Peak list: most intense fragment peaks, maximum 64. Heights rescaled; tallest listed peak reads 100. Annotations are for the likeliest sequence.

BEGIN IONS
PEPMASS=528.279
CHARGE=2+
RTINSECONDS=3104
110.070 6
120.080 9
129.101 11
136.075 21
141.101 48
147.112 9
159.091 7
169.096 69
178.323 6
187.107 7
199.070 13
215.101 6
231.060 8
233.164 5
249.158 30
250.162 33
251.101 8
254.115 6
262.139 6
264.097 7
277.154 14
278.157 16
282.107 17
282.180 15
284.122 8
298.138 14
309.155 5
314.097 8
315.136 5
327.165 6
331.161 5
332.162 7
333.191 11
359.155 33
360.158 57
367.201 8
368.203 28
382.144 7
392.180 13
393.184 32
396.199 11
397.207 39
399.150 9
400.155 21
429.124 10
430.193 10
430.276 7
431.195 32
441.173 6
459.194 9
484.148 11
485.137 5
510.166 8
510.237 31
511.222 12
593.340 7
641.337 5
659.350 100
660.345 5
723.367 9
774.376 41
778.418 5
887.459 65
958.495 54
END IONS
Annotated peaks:
mz,ion
147.112,y1
333.191,y2
659.350,y5
774.376,y6
887.459,y7
958.495,y8
169.096,b2
282.180,b3
397.207,b4
723.367,b7
129.101,y1-18
641.337,y5-18
141.101,a2
309.155,int(PTQ-18)
327.165,int(PTQ)
159.091,imm. W
Plausible peptides: {"PALDPTQWK": "confident, 99%"}
Modifications: none
Formula: C49H74N12O14
Monoisotopic mass: 1054.5447 Da
Intensity explained: 44%

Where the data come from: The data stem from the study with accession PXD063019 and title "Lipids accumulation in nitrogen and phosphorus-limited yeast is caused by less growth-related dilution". Species listed for the study: Yarrowia lipolytica and Rhodotorula toruloides. Conditions of this sample: strain: IFO0880; material: cells; method: label-free data-dependent acquisition, Orbitrap Fusion Lumos. Protease for the digest: trypsin. The technique used to fragment the peptides was HCD.